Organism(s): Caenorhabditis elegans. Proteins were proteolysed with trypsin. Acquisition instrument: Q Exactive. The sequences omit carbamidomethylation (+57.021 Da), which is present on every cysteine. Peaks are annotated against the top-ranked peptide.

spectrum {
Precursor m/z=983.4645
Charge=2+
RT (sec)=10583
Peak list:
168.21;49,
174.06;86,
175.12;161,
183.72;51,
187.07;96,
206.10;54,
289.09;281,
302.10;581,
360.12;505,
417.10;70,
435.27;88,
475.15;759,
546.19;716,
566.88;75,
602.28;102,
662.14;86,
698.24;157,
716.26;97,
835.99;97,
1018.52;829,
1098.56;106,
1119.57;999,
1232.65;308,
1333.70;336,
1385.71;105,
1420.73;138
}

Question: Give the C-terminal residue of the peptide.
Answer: Arginine (R)

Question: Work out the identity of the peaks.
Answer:
mz,ion
175.12,y1 +R
435.27,y3 +FI
1018.52,y8
1119.57,y9 +T
1232.65,y10 +I
1333.70,y11 +T
1420.73,y12 +S
174.06,b1 +[Acetyl]-M
289.09,b2 +D
360.12,b3 +A
475.15,b4 +D
546.19,b5 +A
716.26,b7-H2O
187.07,internal DA
302.10,internal DAD

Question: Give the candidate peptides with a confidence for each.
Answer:
#1 [Acetyl]-MDADASTITPEELDFIR (0.99)

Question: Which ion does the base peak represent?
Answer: m/z 1119.57: y9, the last 9 residues (TPEELDFIR), charge 1+.

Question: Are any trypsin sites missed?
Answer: Zero missed sites.